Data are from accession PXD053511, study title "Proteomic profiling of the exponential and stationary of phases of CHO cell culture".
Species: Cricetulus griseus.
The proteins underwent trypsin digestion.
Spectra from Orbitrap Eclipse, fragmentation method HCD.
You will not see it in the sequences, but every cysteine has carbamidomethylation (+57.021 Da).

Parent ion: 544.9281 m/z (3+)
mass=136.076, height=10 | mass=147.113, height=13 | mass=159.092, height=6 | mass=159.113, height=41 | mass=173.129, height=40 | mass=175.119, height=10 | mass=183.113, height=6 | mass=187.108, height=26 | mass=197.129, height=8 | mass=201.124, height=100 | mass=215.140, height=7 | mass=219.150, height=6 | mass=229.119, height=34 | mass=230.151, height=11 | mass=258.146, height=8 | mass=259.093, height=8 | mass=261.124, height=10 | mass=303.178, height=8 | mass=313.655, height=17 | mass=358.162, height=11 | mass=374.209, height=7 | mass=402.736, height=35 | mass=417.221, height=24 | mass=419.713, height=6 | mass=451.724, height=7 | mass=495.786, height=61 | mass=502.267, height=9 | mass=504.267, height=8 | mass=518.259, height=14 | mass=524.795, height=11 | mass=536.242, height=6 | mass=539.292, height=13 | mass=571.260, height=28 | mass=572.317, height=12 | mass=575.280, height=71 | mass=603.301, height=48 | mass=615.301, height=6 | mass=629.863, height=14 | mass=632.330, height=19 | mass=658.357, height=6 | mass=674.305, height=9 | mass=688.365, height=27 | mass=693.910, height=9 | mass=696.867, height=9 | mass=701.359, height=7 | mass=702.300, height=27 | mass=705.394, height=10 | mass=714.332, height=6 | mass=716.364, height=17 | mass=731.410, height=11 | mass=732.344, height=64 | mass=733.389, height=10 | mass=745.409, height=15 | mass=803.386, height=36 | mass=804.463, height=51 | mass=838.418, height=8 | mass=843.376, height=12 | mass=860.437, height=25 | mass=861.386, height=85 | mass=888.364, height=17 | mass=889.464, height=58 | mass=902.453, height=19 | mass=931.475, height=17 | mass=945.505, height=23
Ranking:
  GGRGDAGMADIQDLEK - 0.90
Modified residues: none | Elemental formula: C65H109N21O26S | Precursor mass error: +3.1 ppm | Share of listed intensity explained: 14% | Bond coverage: 7 of 15
Annotation:
| m/z | ion |
|---|---|
| 147.113 | y1 |
| 258.146 | y2-H2O |
| 504.267 | y4 |
| 571.260 | b7 |
| 615.301 | y5-NH3 |
| 632.330 | y5 |
| 674.305 | a8 |
| 702.300 | b8 |
| 745.409 | y6 |
| 860.437 | y7 |
| 888.364 | b10 |
| 931.475 | y8 |
Apparently also in the isolation window: DLEEWNQR, charge 2, m/z 545.25; its peaks: y1 175.119, b2 229.119, y2 303.178, b3 358.162, y3 417.221, y4 603.301, y5 732.344, y6 861.386